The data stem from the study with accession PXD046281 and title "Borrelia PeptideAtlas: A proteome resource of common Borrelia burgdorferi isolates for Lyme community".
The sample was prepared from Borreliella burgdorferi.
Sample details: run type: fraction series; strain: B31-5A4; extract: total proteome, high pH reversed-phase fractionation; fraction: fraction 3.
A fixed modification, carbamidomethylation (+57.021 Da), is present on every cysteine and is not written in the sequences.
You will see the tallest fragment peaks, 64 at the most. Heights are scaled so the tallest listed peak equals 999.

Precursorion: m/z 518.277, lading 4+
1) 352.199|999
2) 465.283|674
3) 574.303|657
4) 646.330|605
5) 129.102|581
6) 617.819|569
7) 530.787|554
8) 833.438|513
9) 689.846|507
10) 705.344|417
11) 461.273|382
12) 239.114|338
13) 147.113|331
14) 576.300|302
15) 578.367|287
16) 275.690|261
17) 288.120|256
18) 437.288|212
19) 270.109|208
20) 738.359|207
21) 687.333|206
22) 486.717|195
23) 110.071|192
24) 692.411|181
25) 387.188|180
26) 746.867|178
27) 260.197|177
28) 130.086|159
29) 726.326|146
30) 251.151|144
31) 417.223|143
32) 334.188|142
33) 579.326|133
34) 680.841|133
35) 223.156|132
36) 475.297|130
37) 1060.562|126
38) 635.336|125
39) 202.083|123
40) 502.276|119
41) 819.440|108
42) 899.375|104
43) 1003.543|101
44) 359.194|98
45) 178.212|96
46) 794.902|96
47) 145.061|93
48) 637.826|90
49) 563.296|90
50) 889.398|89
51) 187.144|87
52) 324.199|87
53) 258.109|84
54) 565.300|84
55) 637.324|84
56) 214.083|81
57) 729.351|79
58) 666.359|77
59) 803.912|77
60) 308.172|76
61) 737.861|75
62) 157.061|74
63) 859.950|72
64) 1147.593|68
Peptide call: ITHIINSGSSGGIKEN[+0.9840]SNLK (0.90); else ITHIINSGSSGGIKENSN[+0.9840]LK (0.05)
Too few site-determining ions to place the modification firmly.
Molecular formula: C87H148N26O32; Intensity explained: 80%; Neutral mass: 2069.079 Da; Order taken from the database: I1-H3, G12-I13, S17-N18
Identified fragments (best match):
mz,ion
352.199,b3
465.283,b4
574.303,y11 2+
646.330,y13 2+
129.102,y1-H2O
617.819,y12 2+
530.787,y10 2+
833.438,y7
689.846,y14 2+
705.344,y6
461.273,y4
239.114,TH internal
147.113,y1
576.300,y5
578.367,b5
437.288,a4
738.359,y15-NH3 2+
687.333,y6-H2O
110.071,imm H
692.411,b6
746.867,y15 2+
260.197,y2
130.086,y1-NH3
251.151,HI internal
417.223,y7 2+
334.188,b3-H2O
680.841,y14-H2O 2+
223.156,HI-CO internal
1060.562,y10
202.083,NS internal
502.276,y9 2+
819.440,b8-NH3
1003.543,y9
794.902,y16-NH3 2+
145.061,SG internal
637.826,y13-H2O 2+ 13C
187.144,a2
565.300,y11-H2O 2+
637.324,y13-H2O 2+
737.861,y15-H2O 2+
859.950,y17 2+
1147.593,y11